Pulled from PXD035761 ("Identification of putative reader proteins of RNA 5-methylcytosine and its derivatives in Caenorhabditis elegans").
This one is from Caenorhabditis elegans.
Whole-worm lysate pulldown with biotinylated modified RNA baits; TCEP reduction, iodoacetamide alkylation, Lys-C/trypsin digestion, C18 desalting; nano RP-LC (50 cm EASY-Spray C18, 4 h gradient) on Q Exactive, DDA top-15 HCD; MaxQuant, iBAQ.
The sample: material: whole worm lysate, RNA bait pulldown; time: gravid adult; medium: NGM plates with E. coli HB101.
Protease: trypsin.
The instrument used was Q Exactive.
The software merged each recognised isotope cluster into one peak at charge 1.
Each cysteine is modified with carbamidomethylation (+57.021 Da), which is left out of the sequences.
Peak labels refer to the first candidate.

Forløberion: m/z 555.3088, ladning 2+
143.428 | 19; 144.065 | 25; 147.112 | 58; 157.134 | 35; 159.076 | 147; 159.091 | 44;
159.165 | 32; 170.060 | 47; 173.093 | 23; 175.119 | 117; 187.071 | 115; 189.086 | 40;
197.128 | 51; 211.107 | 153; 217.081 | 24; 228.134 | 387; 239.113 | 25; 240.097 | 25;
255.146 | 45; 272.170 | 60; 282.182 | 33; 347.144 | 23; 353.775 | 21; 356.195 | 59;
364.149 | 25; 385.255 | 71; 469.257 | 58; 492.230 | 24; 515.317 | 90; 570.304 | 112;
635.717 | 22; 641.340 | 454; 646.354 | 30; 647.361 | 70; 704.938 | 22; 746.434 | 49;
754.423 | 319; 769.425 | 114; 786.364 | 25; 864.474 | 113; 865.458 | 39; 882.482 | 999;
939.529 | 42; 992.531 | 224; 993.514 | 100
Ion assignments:
internal-AT	173.093
y1	175.119
b2-NH3	211.107
b2	228.134
b3	356.195
y3	469.257
y4	570.304
y5	641.340
y6	754.423
y7-H2O	864.474
y7-NH3	865.458
y7	882.482
y8-H2O	992.531
y8-NH3	993.514
Hits: {"VQQIATFFR": "99%"}
Elemental formula: C52H80N14O13
Theoretical neutral mass: 1108.6029 Da
Precursor error: +0.1 ppm
Backbone bonds with an ion: 6 of 8
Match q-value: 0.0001
Residues whose order the peaks leave open: V1-Q2